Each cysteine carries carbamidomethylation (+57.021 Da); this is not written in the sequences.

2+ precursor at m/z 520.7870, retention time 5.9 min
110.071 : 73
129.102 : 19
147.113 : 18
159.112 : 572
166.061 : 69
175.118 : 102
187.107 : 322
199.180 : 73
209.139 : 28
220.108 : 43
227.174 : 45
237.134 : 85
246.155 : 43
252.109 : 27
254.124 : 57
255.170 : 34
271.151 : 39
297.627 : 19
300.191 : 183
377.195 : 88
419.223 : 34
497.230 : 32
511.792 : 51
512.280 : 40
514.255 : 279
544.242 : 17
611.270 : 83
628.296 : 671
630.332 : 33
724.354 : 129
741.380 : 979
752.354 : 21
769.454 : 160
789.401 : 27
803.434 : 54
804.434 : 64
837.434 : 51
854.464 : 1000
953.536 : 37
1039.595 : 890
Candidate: SVILNHMAR
Conf.: firm, 99%
Modifications: none
Theoretical neutral mass: 1039.5597 Da
Precursor error: -0.2 ppm
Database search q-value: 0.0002
Precursor neutral mass: 1039.559 Da
Fragment matches:
* 854.464 = y7
* 741.380 = y6
* 628.296 = y5
* 159.112 = a2
* 187.107 = b2
* 514.255 = y4
* 300.191 = b3
* 724.354 = y6-17
* 175.118 = y1
* 377.195 = y3
* 611.270 = y5-17
* 110.071 = imm(H)
* 199.180 = internal-IL-28
* 837.434 = y7-17
* 227.174 = internal-IL
* 246.155 = y2
* 953.536 = y8
* 419.223 = y7-17(2+)
* 497.230 = y4-17
* 252.109 = internal-NH

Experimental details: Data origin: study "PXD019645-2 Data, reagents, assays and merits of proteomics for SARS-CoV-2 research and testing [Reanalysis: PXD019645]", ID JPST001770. enzyme=trypsin. Measurements were performed with Orbitrap Fusion Lumos as the instrument.